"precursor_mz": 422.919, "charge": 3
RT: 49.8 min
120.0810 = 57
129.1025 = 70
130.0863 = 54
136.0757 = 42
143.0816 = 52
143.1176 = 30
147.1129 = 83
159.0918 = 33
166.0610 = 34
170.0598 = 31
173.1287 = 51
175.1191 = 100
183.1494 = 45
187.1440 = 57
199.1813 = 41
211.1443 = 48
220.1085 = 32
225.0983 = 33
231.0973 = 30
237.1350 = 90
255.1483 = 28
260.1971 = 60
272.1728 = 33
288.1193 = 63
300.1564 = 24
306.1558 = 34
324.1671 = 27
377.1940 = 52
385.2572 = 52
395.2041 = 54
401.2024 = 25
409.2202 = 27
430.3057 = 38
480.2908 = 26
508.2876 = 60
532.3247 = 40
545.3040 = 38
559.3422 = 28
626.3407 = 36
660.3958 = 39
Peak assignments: y1 +K = 147.1129, y2 +I = 260.1971, y3++ +L = 187.1440, y4 +G = 430.3057, y5 +E = 559.3422, y6 +T = 660.3958, b2 +VH = 237.1350, b3 +S = 324.1671, b4 +A = 395.2041, b5 +L = 508.2876, y1-H2O = 129.1025, y1-NH3 = 130.0863, b3-H2O = 306.1558, b4-H2O = 377.1940, a5 = 480.2908, internal-TEG = 288.1193, internal-EGL = 300.1564, internal-TEGL = 401.2024, internal-HSAL = 409.2202
Likeliest peptide: VHSALVTEGLIK, confident
Modifications: none
Measured neutral mass: 1265.735 Da
Order not shown by the fragments: V1-H2

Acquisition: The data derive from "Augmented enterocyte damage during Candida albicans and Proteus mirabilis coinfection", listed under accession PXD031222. The study's record names Candida albicans and Proteus mirabilis HI4320. Sample details: strain: HI4320; medium: KBM cell culture medium; treatment: none (unconditioned medium); time: 5 h. Proteins were digested with trypsin. Analysis was carried out on Q Exactive HF.